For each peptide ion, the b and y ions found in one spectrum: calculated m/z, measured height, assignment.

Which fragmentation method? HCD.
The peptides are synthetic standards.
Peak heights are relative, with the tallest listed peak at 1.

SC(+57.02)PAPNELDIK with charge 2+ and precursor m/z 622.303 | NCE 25
147.113 <0.02> y1
248.070 <0.49> b2
260.197 <0.07> y2
345.123 <0.04> b3
375.224 <0.01> y3
414.727 <0.06> y7^2+
416.160 <0.09> b4
450.245 <0.01> y8^2+
488.308 <0.01> y4
498.772 <0.77> y9^2+
578.787 <0.03> y10^2+
617.350 <0.01> y5
731.393 <0.01> y6
828.446 <0.38> y7
899.483 <0.05> y8
984.409 <0.03> b9
996.536 <1.00> y9
1097.493 <0.01> b10

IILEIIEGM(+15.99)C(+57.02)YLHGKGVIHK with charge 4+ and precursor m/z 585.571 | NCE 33
147.113 <0.32> y1
227.175 <1.00> b2
284.172 <0.38> y2
340.259 <0.21> b3
397.256 <0.06> y3
438.264 <0.06> y8^2+
469.302 <0.79> b4
553.346 <0.20> y5
576.338 <0.69> y10^2+
582.386 <0.29> b5
656.353 <0.38> y11^2+
729.871 <0.06> y12^2+
738.462 <0.41> y7
758.382 <0.74> y13^2+
822.903 <0.87> y14^2+
875.521 <0.37> y8
879.445 <0.63> y15^2+
935.987 <0.20> y16^2+
988.605 <0.07> y9

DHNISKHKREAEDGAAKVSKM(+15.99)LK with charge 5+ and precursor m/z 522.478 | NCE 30
147.113 <0.46> y1
253.093 <1.00> b2
260.197 <0.15> y2
311.683 <0.19> y5^2+
361.217 <0.44> y6^2+
367.136 <0.27> b3
407.232 <0.12> y3
425.265 <0.12> y7^2+
480.220 <0.23> b4
482.580 <0.13> b12^3+
498.261 <0.13> y14^3+
520.922 <0.27> b13^3+
524.813 <0.22> y10^2+
539.929 <0.16> b14^3+
550.294 <0.19> y15^3+
563.608 <0.27> b15^3+
567.252 <0.10> b5
582.326 <0.21> y11^2+
587.287 <0.37> b16^3+
592.993 <0.39> y16^3+
622.359 <0.75> y5
638.679 <0.67> y17^3+
695.347 <0.12> b6
710.388 <0.33> y19^3+
721.428 <0.29> y6
844.909 <0.37> b15^2+
880.427 <0.39> b16^2+

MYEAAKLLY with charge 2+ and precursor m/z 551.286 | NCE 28
182.081 <0.45> y1
295.111 <0.68> b2
295.165 <0.14> y2
347.665 <0.01> b6^2+
404.207 <0.03> b7^2+
408.249 <0.02> y3
424.154 <0.23> b3
460.749 <0.02> b8^2+
485.766 <0.11> y8^2+
495.191 <0.07> b4
536.344 <0.14> y4
566.228 <0.08> b5
607.381 <0.25> y5
678.419 <0.51> y6
694.323 <0.05> b6
807.461 <1.00> y7
920.491 <0.21> b8
970.524 <0.36> y8